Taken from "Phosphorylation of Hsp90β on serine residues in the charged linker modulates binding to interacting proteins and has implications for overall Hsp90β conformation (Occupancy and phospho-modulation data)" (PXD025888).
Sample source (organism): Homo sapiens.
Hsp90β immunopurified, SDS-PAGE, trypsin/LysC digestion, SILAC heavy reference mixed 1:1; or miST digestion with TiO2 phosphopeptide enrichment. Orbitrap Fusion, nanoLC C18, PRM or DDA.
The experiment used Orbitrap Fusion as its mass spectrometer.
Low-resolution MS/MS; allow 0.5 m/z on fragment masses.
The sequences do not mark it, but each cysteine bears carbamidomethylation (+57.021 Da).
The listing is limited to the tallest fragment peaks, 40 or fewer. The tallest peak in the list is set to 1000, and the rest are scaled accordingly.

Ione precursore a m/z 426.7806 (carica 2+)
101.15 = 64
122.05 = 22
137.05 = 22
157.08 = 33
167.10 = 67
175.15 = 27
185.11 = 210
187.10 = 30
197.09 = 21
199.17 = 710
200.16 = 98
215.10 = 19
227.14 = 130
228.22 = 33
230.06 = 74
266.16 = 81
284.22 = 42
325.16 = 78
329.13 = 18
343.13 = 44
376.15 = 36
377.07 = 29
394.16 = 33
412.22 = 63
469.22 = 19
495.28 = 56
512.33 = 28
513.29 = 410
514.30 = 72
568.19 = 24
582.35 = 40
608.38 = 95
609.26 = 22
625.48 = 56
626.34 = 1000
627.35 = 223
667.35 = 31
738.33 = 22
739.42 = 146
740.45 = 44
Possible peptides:
1) ILLTNIR(+10) 99%
Modifications: a heavy SILAC label on R7
Calculated mass: 851.5468 Da
Precursor error: -0.2 ppm
Share of listed intensity explained: 76%
Protein: Bifunctional coenzyme A synthase (COASY, Q13057)
Residues: 85-91
Assigned peaks: 167.10 is y1-H2O | 185.11 is y1 | 199.17 is a2 | 227.14 is b2 | 394.16 is y3-H2O | 412.22 is y3 | 495.28 is y4-H2O | 513.29 is y4 | 514.30 is y4 13C | 608.38 is y5-H2O | 626.34 is y5 | 627.35 is y5 13C | 739.42 is y6 | 740.45 is y6 13C